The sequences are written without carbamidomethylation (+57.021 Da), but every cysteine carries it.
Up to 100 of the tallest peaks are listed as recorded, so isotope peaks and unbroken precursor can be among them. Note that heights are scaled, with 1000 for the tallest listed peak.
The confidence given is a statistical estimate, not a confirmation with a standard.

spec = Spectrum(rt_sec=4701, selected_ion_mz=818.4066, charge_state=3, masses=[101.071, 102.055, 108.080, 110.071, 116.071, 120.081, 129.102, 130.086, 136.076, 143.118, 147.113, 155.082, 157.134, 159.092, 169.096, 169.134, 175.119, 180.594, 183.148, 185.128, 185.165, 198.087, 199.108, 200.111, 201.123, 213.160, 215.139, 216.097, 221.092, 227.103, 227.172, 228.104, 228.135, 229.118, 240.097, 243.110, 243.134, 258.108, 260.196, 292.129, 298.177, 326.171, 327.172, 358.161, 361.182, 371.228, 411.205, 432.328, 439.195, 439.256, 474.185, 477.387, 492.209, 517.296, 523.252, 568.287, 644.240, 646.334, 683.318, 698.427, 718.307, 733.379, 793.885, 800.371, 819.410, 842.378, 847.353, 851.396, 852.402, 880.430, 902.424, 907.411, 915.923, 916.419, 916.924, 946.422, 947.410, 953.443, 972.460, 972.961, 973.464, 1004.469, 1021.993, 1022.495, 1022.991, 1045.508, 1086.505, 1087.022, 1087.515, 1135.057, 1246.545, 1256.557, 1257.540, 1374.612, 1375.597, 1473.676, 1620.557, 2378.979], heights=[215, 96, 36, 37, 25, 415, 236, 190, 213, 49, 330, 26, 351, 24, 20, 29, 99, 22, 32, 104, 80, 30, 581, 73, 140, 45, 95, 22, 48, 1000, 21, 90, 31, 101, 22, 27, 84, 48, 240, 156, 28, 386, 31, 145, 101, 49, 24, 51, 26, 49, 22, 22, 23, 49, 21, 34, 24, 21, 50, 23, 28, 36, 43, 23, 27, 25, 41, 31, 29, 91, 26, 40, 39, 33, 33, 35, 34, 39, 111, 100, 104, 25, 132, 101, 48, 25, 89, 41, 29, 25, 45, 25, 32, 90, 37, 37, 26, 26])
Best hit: LAPEVLEDLVQNTEFSEQELK + a sodium ion in place of a proton (+21.982 Da) (site open)
Certainty: 0.90
Protein: Hippocalcin-like protein 4 (Hpcal4, Q8BGZ1) | Protein positions: 8-28
Assignments:
  101.071 immonium Q
  102.055 immonium E
  120.081 immonium F
  129.102 y1-H2O
  130.086 y1-NH3
  147.113 y1
  157.134 a2
  185.128 b2
  260.196 y2
  326.171 PEV internal
  327.172 PEV internal iso1
  358.161 LED internal
  371.228 y3-H2O
  439.256 PEVL internal
  492.209 FSEQ internal
  517.296 y4
  646.334 y5
  683.318 PEVLED internal
  733.379 y6
  793.885 y13 2+
  851.396 y14 2+
  880.430 y7
  907.411 y15-NH3 2+
  915.923 y15 2+
  916.419 y15 2+ iso1
  916.924 y15 2+ iso2
  972.460 y16 2+
  972.961 y16 2+ iso1
  973.464 y16 2+ iso2
  1021.993 y17 2+
  1022.495 y17 2+ iso1
  1022.991 y17 2+ iso2
  1086.505 y18 2+
  1135.057 y19 2+
  1246.545 y10
  1374.612 y11
  1473.676 y12

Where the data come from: The sample analysed here came from Mus musculus. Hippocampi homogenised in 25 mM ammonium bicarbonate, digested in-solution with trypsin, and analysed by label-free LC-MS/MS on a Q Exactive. Sample details: strain: C57BL/6J; material: hippocampus; time: 7 days after status epilepticus induction. For digestion, trypsin was used. The instrument in this experiment was Q Exactive.